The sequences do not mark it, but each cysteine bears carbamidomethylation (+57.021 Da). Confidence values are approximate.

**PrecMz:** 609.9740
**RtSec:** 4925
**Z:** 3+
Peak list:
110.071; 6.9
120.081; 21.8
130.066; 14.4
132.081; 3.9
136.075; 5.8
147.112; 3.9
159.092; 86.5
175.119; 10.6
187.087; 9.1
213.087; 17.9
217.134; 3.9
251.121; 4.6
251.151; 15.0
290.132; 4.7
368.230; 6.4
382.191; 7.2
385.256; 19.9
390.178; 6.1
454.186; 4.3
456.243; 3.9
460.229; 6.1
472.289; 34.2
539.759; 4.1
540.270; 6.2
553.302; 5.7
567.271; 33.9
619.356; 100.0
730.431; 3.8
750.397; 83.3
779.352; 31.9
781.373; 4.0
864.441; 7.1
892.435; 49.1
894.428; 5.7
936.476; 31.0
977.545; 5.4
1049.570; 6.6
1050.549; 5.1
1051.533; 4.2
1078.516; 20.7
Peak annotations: y1 +R = 175.119; y3 +PI = 385.256; y4 +S = 472.289; y5 +F = 619.356; y6 +M = 750.397; y7 +W = 936.476; y8 +L = 1049.570; b2 +LH = 251.151; b3 +M = 382.191; b5 +GQ = 567.271; b7 +PD = 779.352; b7^2 = 390.178; b8 +L = 892.435; b9 +W = 1078.516; b9^2 = 539.759; y3-NH3 = 368.230; y7-NH3^2 = 460.229; a8 = 864.441; int. PD = 213.087; int. HMGQ = 454.186; immonium H = 110.071; immonium F = 120.081; immonium W = 159.092
Suggested sequence: LHMGQPDLWMFSPIR (0.99)
Mods: none; Mass error: +2.3 ppm; Matched intensity: 87%; From protein: Putative phospholipase B-like 2 (Plbd2, Q3TCN2); Taxon: Mus musculus; Neutral mass: 1826.900 Da; Peptide ends: one end was not made by the enzyme

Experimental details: The sample was obtained from Mus musculus. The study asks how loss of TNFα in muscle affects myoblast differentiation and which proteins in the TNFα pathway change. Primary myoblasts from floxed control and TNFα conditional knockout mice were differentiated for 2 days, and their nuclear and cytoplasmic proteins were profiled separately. Nuclear/cytoplasmic protein kit extraction, sonication, acetone precipitation, trypsin digestion, DTT/IAA; nanoLC (EASY-nLC 1200, 25 cm C18, 90 min gradient) on Orbitrap Exploris 480 with FAIMS (-45/-65 V), DDA top-25 HCD. The sample: material: primary myoblasts; genotype: floxed control (Tnf flox); time: 2 days differentiation; extract: cytoplasmic protein fraction. The protease used was trypsin. The peptide ions were fragmented by HCD; the mass spectrometer was Orbitrap Exploris 480.